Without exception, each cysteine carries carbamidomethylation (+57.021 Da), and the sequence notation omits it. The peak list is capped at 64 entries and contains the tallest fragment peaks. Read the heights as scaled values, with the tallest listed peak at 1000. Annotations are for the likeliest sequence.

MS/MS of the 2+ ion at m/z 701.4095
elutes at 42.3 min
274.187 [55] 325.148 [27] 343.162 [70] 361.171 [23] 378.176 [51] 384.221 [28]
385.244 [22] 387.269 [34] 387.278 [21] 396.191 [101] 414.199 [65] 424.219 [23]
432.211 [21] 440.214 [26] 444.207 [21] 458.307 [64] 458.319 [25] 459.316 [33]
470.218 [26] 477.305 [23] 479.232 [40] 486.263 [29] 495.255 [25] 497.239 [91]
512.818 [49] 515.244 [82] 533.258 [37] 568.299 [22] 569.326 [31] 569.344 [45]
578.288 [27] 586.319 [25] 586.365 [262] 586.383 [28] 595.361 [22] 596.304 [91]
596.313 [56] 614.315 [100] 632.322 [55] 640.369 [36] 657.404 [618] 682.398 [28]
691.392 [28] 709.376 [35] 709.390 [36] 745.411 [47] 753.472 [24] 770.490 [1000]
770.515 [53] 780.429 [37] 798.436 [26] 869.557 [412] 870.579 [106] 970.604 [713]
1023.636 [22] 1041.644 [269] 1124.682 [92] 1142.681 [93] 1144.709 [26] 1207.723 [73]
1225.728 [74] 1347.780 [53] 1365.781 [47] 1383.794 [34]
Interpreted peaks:
- y2 +VR, 274.187
- y3 +I, 387.269
- y4 +A, 458.307
- y5 +Q, 586.365
- y6 +A, 657.404
- y7 +L, 770.490
- y8 +V, 869.557
- y9 +T, 970.604
- y10 +A, 1041.644
- y11 +T, 1142.681
- b4, 361.171
- b5 +A, 432.211
- b6 +T, 533.258
- b7 +V, 632.322
- b8 +L, 745.411
- y5-NH3, 569.344
- y6-NH3, 640.369
- y7-NH3, 753.472
- y10-H2O, 1023.636
- y10-NH3^2, 512.818
- y11-H2O, 1124.682
- y12-H2O, 1225.728
- b4-H2O, 343.162
- b5-H2O, 414.199
- b6-H2O, 515.244
- b7-H2O, 614.315
- b9-H2O, 798.436
- int. LAQA, 384.221
- int. ATVL, 385.244
Leading candidate: GTTTATVLAQAIVR, probability 99%
Modified residues: none
Calculated mass: 1400.7987 Da
Precursor mass error: +4.1 ppm
Backbone bonds with an ion: 10 of 13
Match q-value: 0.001
Species: Chryseobacterium nematophagum
Neutral mass: 1400.804 Da
Order not fixed by the main ion series: G1-T3, V13-R14

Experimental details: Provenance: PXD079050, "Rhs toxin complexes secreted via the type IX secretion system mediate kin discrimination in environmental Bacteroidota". The biological source of the sample is Chryseobacterium nematophagum. Recorded for this sample: material: culture supernatant (secreted proteins); time: overnight culture; extract: TCA precipitation. The peptides come from proteins digested with trypsin. The mass spectrometer used for acquisition was timsTOF HT.